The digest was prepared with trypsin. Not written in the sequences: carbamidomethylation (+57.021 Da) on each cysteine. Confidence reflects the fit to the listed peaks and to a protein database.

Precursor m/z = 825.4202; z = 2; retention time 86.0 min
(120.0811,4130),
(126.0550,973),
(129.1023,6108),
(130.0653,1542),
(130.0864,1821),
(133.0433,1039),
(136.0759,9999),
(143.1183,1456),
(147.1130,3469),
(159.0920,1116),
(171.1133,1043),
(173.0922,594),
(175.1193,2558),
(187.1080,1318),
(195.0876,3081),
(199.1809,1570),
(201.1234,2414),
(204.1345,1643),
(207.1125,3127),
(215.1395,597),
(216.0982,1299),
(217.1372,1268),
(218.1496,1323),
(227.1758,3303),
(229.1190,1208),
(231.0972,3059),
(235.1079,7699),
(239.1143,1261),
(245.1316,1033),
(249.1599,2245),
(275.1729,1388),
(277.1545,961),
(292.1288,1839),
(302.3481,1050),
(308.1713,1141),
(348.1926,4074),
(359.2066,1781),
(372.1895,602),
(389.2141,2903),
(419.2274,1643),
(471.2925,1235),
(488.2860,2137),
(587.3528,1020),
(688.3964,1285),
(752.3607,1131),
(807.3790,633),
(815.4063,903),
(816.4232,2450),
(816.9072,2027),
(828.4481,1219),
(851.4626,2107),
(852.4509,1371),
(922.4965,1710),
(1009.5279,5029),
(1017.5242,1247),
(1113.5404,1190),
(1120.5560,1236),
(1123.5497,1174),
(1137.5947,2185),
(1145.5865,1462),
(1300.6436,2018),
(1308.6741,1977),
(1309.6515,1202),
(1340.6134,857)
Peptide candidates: {"HTNALFTIAFDGNTK": "fairly high"}
Share of listed intensity explained: 19%
Backbone bonds with an ion: 4 of 14
Fragment matches:
* 120.08 = imm. F
* 129.10 = y1-H2O
* 130.09 = y1-NH3
* 147.11 = y1
* 239.11 = b2
* 419.23 = y4
* 752.36 = y7
* 816.42 = prec-H2O++
* 816.91 = prec-NH3++